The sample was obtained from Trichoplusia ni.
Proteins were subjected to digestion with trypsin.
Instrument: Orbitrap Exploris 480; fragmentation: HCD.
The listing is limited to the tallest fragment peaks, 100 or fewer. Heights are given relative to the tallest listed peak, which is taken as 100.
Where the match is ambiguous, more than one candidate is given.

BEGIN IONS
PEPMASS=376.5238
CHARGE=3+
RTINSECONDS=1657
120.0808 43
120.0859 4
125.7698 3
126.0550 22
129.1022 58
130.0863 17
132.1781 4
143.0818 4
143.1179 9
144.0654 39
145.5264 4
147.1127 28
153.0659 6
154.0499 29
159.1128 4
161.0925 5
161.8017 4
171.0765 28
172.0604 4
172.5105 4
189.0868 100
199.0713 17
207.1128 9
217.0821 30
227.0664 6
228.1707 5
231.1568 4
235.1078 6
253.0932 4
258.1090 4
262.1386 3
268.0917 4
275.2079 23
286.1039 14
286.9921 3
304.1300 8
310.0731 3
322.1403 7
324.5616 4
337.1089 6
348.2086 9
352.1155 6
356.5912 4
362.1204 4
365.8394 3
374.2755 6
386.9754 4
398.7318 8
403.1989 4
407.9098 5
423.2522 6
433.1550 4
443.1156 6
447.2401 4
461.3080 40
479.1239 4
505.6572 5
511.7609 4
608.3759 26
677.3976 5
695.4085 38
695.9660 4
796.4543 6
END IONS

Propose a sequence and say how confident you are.
SEDTSFSVKK (prob. 99%)

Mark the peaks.
189.09 a2, 129.10 y1-H2O, 120.08 immonium F, 461.31 y4, 695.41 y6, 217.08 b2, 147.11 y1, 608.38 y5, 275.21 y2, 130.09 y1-NH3, 199.07 b2-H2O, 207.11 internal SF-CO, 348.21 y6++, 304.13 internal SFS-H2O, 398.73 y7++, 322.14 internal SFS, 235.11 internal SF, 374.28 y3, 796.45 y7, 677.40 y6-H2O, 228.17 internal VK, 433.16 b4, 511.76 y9-H2O++, 447.24 y8-H2O++, 231.16 y4++

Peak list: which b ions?
b2 and b4.

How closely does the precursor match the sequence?
Error in ppm: -0.9 (calculated m/z 376.5241).

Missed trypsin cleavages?
1; cleavage was missed after K9.